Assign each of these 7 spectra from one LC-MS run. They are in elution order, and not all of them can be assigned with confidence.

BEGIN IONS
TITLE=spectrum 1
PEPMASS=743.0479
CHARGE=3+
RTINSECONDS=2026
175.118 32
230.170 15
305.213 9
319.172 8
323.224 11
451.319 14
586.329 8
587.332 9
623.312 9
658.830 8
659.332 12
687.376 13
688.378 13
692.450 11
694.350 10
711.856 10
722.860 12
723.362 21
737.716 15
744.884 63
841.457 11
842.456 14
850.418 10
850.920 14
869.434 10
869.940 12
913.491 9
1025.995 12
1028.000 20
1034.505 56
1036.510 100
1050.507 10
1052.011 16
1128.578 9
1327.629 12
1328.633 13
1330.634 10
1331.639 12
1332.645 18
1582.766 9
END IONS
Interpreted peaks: 175.118 = y1+; 305.213 = intact tag; 319.172 = y3+; 586.329 = y6+; 687.376 = y7+; 841.457 = y9+
Proposed peptides:
- [TMTpro]-GERGPP[Oxidation]GESGAAGPTGPIGSR	35%
- something unlisted	65%

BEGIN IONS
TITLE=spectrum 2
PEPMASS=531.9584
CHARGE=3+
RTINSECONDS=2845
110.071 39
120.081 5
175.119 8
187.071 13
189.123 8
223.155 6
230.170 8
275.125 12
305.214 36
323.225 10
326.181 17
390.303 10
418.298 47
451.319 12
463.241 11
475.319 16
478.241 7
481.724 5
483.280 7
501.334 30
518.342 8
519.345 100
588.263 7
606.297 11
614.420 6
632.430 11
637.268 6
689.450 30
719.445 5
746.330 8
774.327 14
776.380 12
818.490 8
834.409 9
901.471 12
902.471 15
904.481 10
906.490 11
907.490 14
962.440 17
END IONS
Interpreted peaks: 110.071 = imm. H; 187.071 = internal GE; 189.123 = y2+; 275.125 = internal HH; 305.214 = intact tag; 326.181 = y3+; 390.303 = a1+; 418.298 = b1+; 463.241 = y4+; 481.724 = y9++; 501.334 = b2-H2O+; 519.345 = b2+; 614.420 = b3-H2O+; 632.430 = b3+; 689.450 = b4+; 776.380 = y7+; 818.490 = b5+; 962.440 = y9+
Proposed peptides:
- [TMTpro]-LTIGEGQQHHLG	99%
Monoisotopic mass: 1592.8595 Da; Mass error: -3.9 ppm; Bond coverage: 8 of 11; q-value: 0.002; Source protein: Fibrinogen gamma chain (FGG, P02679)

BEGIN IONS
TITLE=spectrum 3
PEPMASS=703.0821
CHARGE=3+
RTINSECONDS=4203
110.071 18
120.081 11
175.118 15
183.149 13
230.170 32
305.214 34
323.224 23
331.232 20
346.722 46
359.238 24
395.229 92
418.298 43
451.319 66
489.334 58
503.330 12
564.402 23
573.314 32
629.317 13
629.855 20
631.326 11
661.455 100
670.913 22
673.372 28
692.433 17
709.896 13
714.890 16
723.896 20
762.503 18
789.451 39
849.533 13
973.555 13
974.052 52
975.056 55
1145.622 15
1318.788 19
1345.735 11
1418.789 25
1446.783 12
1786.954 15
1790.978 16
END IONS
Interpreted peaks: 305.214 = intact tag; 331.232 = y3++; 395.229 = b4++; 451.319 = y1+; 564.402 = y2+; 573.314 = b7++; 629.855 = b8++; 661.455 = y3+; 673.372 = b9++; 714.890 = b10-H2O++; 723.896 = b10++; 762.503 = y4+; 789.451 = b4+; 849.533 = y5+; 1145.622 = b7+; 1318.788 = y9+; 1345.735 = b9+; 1418.789 = a10+; 1446.783 = b10+
Proposed peptides:
- [TMTpro]-VNRN[Deamidated]NLELSTPLK[TMTpro]	95%
Monoisotopic mass: 2106.2294 Da; Mass error: -2.3 ppm; Bond coverage: 7 of 12; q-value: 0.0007; Source protein: Vitamin K-dependent protein S (PROS1, P07225)

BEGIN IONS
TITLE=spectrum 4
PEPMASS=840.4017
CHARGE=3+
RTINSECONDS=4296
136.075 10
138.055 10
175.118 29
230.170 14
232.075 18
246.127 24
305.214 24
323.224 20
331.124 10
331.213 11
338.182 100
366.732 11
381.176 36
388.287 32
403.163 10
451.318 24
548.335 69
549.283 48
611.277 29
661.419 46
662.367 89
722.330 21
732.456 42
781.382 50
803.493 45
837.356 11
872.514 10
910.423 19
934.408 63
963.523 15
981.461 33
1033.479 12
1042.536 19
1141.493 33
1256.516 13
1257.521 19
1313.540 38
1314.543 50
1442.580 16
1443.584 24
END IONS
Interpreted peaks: 175.118 = y1+; 305.214 = intact tag; 381.176 = internal PPAD; 549.283 = b2+; 662.367 = b3+; 722.330 = y6+; 837.356 = y7+; 934.408 = y8+; 1033.479 = y9+; 1042.536 = b7+
Proposed peptides:
- [TMTpro]-EDIPPADLSDQ[Deamidated]VPDTESETR	80%
- something unlisted	20%

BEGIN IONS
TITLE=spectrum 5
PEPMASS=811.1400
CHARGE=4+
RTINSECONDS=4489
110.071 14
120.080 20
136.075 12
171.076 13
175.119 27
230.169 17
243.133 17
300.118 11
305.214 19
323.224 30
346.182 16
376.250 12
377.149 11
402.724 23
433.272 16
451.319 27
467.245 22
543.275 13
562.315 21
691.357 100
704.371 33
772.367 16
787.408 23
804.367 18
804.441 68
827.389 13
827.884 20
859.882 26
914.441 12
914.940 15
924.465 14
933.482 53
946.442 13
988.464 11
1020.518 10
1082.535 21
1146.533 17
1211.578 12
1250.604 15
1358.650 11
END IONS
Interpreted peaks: 110.071 = imm. H; 120.080 = imm. F; 175.119 = y1+; 243.133 = internal EL; 305.214 = intact tag; 433.272 = b1+; 562.315 = b2+; 691.357 = b3+; 704.371 = y6+; 772.367 = y15-CH4SO++; 787.408 = b4-NH3+; 804.367 = y15++; 804.441 = b4+; 859.882 = y16-NH3++; 914.441 = y18-CH4SO++; 914.940 = y18-CH4SO++ isotope; 924.465 = y8-CH4SO+; 933.482 = b5+; 946.442 = y18++; 988.464 = y8+; 1020.518 = b6+; 1082.535 = y10-CH4SO+; 1146.533 = y10+; 1211.578 = y11-CH4SO+; 1250.604 = b8+; 1358.650 = y12-CH4SO+
Proposed peptides:
- [TMTpro]-QEELESTEVGVQGGAFEGTHM[Oxidation]GPFVER via the M+1 peak	98%
Monoisotopic mass: 3239.5366 Da; Bond coverage: 13 of 26; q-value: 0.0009; Source protein: EH domain-containing protein 2 (EHD2, Q9NZN4)

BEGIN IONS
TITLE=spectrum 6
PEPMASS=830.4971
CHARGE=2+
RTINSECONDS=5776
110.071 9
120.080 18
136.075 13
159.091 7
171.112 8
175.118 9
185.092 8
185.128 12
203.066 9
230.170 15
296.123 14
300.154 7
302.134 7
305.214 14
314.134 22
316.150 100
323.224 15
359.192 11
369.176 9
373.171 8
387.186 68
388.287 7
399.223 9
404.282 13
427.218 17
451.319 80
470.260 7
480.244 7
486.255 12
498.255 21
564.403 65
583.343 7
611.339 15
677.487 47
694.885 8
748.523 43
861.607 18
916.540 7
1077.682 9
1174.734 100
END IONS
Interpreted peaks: 171.112 = internal AV; 185.092 = internal PS; 185.128 = internal LA; 203.066 = b2+; 296.123 = internal PSE-H2O; 300.154 = internal DLA; 305.214 = intact tag; 314.134 = internal PSE; 316.150 = b3+; 359.192 = a4+; 369.176 = b4-H2O+; 387.186 = b4+; 399.223 = internal DLAV; 427.218 = internal PSEL; 451.319 = y1+; 486.255 = b5+; 498.255 = internal PSELA; 564.403 = y2+; 611.339 = internal PSELAL; 677.487 = y3+; 748.523 = y4+; 861.607 = y5+; 1077.682 = y7+; 1174.734 = y8+
Proposed peptides:
- SDLAVPSELALLK[TMTpro]	99%
Monoisotopic mass: 1658.9779 Da; Mass error: +1.0 ppm; Bond coverage: 10 of 12; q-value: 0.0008; Source protein: Galectin-3-binding protein (LGALS3BP, Q08380)

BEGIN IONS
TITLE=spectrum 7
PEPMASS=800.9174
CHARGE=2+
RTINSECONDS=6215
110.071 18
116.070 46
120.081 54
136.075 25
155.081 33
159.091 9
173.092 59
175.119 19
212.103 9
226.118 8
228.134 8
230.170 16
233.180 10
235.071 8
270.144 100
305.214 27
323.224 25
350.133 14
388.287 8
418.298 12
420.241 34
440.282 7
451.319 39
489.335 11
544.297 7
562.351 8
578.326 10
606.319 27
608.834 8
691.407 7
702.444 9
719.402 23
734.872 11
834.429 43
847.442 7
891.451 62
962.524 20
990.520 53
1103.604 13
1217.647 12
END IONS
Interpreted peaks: 116.070 = y1+; 155.081 = y2-H2O+; 159.091 = imm. W; 173.092 = y2+; 212.103 = internal NP; 228.134 = internal LN; 270.144 = y3+; 305.214 = intact tag; 420.241 = b1+; 578.326 = a2+; 606.319 = b2+; 691.407 = a3+; 719.402 = b3+; 834.429 = b4+; 891.451 = b5+; 962.524 = a6+; 990.520 = b6+; 1103.604 = b7+; 1217.647 = b8+
Proposed peptides:
- [TMTpro]-DWIDGVLNNPGP	99%
Monoisotopic mass: 1599.8218 Da; Mass error: -0.9 ppm; Bond coverage: 11 of 11; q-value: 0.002; Source protein: Azurocidin (AZU1, P20160)

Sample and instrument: Biological source: Homo sapiens. The digestion used trypsin. Instrument: Orbitrap Exploris 480 (fragmentation by HCD).